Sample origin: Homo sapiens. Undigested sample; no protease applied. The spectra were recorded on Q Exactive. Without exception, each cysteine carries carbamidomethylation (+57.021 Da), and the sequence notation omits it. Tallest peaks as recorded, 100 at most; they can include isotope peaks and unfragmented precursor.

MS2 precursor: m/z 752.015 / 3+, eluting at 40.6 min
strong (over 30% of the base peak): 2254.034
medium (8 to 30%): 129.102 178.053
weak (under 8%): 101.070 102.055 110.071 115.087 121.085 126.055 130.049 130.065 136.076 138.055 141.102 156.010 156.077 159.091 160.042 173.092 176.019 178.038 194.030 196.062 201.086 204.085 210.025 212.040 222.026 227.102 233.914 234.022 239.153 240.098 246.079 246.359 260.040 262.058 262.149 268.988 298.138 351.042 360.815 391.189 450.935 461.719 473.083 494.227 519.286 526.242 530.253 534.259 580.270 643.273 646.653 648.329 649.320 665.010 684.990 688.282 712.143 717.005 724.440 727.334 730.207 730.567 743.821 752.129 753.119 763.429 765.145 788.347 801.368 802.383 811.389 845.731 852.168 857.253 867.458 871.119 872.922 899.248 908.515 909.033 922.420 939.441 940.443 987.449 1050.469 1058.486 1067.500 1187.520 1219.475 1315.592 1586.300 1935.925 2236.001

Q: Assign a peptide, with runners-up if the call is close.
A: SDDDRVIWAEQQYEKERS - very high

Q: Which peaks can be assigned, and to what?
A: imm Q (101.070); imm E (102.055); imm Y (136.076); imm W (159.091); y2 (262.149); y3 (391.189); y7-NH3(2+) (461.719); b8(2+) (494.227); y4 (519.286); y8(2+) (534.259); y5 (648.329); b6 (688.282); y11(2+) (727.334); b7 (801.368); y6 (811.389); y7-NH3 (922.420); y7 (939.441); y7 iso1 (940.443); b8 (987.449); y8-NH3 (1050.469); b9 (1058.486); y8 (1067.500); b10 (1187.520); b11 (1315.592); parent (2254.034)

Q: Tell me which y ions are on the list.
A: y2, y3, y4, y5, y6, y7, y8 and y11.

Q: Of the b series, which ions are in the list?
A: b6, b7, b8, b9, b10 and b11.